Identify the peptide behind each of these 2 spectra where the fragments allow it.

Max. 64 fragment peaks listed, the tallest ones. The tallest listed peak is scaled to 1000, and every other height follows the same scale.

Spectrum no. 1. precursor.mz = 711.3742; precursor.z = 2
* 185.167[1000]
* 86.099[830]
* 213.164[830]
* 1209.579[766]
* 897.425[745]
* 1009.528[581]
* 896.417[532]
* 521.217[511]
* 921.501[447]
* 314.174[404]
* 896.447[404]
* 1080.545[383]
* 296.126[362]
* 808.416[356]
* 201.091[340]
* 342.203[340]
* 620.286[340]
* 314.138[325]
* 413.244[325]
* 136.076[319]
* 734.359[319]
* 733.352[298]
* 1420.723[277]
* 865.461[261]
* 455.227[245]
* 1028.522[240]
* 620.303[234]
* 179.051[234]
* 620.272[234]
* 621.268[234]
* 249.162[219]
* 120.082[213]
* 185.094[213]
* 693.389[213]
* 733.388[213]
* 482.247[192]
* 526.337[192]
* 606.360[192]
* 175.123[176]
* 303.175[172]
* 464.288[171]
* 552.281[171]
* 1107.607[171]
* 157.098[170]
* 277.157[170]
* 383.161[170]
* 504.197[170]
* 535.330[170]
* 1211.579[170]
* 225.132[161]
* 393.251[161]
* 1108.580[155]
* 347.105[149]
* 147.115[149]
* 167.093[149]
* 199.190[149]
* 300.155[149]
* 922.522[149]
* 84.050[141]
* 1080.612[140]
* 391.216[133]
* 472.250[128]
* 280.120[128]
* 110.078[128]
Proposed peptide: SPESVLDSAAAFVK picked at isotope +1 [99%]
Calculated monoisotopic mass: 1419.7246 Da | Matched intensity: 23% | Precursor neutral mass: 1420.734 Da (M+1 peak)
Fragment matches: 86.10 immonium L/I, 120.08 immonium F, 147.12 y1, 157.10 a2, 185.09 b2, 296.13 b3-H2O, 314.14 b3, 383.16 b4-H2O, 393.25 y3, 464.29 y4, 535.33 y5, 606.36 y6, 693.39 y7, 808.42 y8, 921.50 y9, 1107.61 y11

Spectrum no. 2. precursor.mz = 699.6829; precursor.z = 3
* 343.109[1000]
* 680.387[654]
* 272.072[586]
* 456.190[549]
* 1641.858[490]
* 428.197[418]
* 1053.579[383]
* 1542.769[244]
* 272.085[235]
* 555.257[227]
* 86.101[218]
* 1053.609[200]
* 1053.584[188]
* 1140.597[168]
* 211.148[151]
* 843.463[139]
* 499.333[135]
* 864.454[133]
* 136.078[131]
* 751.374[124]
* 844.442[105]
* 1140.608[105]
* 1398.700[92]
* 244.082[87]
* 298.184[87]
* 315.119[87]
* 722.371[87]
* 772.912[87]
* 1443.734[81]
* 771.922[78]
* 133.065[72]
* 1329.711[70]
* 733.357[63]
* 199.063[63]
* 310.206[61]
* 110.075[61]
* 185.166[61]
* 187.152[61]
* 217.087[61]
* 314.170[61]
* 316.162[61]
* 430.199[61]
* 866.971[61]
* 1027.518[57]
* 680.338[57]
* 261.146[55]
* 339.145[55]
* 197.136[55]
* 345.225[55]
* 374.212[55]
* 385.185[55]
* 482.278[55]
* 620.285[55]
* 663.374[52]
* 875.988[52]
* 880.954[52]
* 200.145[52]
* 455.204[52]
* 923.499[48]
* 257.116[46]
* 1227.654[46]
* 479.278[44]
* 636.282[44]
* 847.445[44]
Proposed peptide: C(+57.02)Q(-17.03)AIVVDTSSPLYPTHGIR [75%]
Precursor neutral mass: 2096.027 Da
Fragment matches: 136.08 immonium Y, 272.07 b2, 314.17 int(VVD), 343.11 b3, 345.23 y3, 428.20 a4, 456.19 b4, 482.28 y4, 555.26 b5, 680.39 y6, 722.37 y13 2+, 843.46 y7, 1053.58 y9, 1140.61 y10, 1227.65 y11, 1443.73 y13, 1542.77 y14, 1641.86 y15

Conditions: The sample comes from Schistosoma haematobium. First in-depth proteomic characterisation of Schistosoma haematobium extracts that interact with the host: adult excretory/secretory products, adult tegument, egg excretory/secretory products and soluble egg antigens. Adult ES, tegument and egg ES were fractionated by OFFGEL electrophoresis into 24 fractions per replicate, while soluble egg antigen samples were digested in solution; numbers of replicates differ between extracts. Adult/egg ES from 72 h serum-free Basch culture, tegument by freeze/thaw/vortex, SEA by urea/SDS lysis; OFFGEL fractionation (24 fractions) or in-solution trypsin digest; C18 nanoLC, TripleTOF 5600 DDA (IDA, top 20). Conditions of this sample: run type: fraction series; strain: Egyptian strain; extract: OFFGEL fraction, trypsin digest; fraction: 7. Digestion of the proteins employed trypsin. The spectra were recorded on TripleTOF 5600.